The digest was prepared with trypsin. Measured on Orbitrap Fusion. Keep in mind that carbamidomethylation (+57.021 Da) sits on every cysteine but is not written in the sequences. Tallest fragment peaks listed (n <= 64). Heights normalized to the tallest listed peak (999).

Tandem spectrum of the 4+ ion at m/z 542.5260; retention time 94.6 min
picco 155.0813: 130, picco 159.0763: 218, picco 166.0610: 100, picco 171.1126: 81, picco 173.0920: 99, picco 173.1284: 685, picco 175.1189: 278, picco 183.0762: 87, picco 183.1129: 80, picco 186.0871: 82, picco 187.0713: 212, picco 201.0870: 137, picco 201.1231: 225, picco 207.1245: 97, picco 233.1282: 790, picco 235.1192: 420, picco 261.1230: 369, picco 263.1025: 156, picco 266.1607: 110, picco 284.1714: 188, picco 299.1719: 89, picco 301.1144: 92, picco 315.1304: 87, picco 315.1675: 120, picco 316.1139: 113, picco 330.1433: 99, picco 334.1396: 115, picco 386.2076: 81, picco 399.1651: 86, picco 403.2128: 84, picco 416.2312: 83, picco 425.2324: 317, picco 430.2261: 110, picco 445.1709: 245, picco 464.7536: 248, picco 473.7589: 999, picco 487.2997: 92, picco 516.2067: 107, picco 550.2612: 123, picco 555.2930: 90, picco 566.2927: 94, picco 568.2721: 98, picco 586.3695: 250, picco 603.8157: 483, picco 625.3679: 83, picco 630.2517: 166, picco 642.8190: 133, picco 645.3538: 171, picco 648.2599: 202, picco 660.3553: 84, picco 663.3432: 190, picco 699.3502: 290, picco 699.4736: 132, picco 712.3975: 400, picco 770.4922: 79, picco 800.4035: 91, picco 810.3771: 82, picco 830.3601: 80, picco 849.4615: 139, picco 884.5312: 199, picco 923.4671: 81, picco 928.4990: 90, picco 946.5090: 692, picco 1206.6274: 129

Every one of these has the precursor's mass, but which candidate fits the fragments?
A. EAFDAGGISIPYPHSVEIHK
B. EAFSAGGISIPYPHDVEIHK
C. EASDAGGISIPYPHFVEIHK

It's A: EAFDAGGISIPYPHSVEIHK. Counting the matched b and y ions gives 13 for A, 3 for B and 3 for C.

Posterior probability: 0.99
Explained peaks: 159.08 (int. DA-CO), 171.11 (int. GI), 173.09 (a2+), 173.13 (int. IS-CO), 183.08 (b2-H2O+), 183.11 (int. IS-H2O), 186.09 (int. AGG), 187.07 (int. DA), 201.09 (b2+), 201.12 (int. IS), 207.12 (int. PH-CO), 233.13 (int. PY-CO), 235.12 (int. PH), 261.12 (int. PY), 263.10 (int. FD), 266.16 (y2-H2O+), 284.17 (y2+), 299.17 (int. AGGI), 301.11 (int. DAGG), 315.17 (int. GGIS), 330.14 (b3-H2O+), 334.14 (int. AFD), 416.23 (y7-H2O++), 425.23 (y7++), 445.17 (b4-H2O+), 464.75 (y8-H2O++), 473.76 (y8++), 516.21 (b5-H2O+), 550.26 (int. PHSVE), 555.29 (y9++), 603.82 (y10++), 625.37 (y5+), 630.25 (b7-H2O+), 648.26 (b7+), 660.36 (y11++), 663.34 (int. PHSVEI), 712.40 (y6+), 830.36 (b9-H2O+), 849.46 (y7+), 928.50 (y8-H2O+), 946.51 (y8+), 1206.63 (y10+)